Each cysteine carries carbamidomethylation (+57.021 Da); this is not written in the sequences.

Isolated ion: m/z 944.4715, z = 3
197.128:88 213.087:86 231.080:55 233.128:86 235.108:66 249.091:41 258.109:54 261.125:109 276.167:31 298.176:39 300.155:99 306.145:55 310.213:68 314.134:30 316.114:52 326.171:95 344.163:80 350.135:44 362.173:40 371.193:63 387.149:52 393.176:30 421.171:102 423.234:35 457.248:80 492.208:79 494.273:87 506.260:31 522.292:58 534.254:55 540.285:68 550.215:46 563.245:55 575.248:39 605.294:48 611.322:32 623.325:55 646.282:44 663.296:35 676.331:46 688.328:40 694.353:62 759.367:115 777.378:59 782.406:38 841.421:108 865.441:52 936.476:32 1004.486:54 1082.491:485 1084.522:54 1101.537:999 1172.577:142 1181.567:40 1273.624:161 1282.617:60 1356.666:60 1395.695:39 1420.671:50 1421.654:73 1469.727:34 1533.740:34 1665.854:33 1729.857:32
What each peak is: 276.167: y2 +TR; 423.234: y3 +F; 494.273: y4 +A; 694.353: y6 +AE; 841.421: y7 +F; 1004.486: y8 +Y; 1101.537: y9 +P; 1172.577: y10 +A; 1273.624: y11 +T; 1420.671: y12 +M[Oxidation]; 1533.740: y13 +L; 1729.857: y15 +PV; 865.441: y15++; 300.155: b3 +IAD; 371.193: b4 +A; 534.254: b5 +Y; 605.294: b6 +A; 676.331: b7 +A; 777.378: b8 +T; 1356.666: y12-CH4SO; 759.367: b8-H2O; 506.260: a5; 197.128: internal PV; 213.087: internal PD; 231.080: internal M[Oxidation]T-H2O; 235.108: internal AY; 249.091: internal M[Oxidation]T; 258.109: internal ADA; 261.125: internal LM[Oxidation]; 306.145: internal AYA; 310.213: internal LPV; 314.134: internal TPD; 326.171: internal PDL; 344.163: internal LM[Oxidation]T-H2O; 350.135: internal DAY; 362.173: internal LM[Oxidation]T; 421.171: internal ADAY; 457.248: internal PVLM[Oxidation]; 522.292: internal PDLPV
Best candidate: IADAYAATPDLPVLM[Oxidation]TAPYFAEAFTR
P(correct): 99%
PTMs: oxidation on M15
Formula: C131H195N29O39S
Precursor error: +1.4 ppm
Share of listed intensity explained: 69%
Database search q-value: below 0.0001
Neutral mass: 2830.393 Da

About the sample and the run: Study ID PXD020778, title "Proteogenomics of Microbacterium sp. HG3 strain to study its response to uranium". Material from Microbacterium sp. was analysed. The sample: strain: HG3. The enzyme used for digestion was trypsin. The experiment used Q Exactive HF as its mass spectrometer.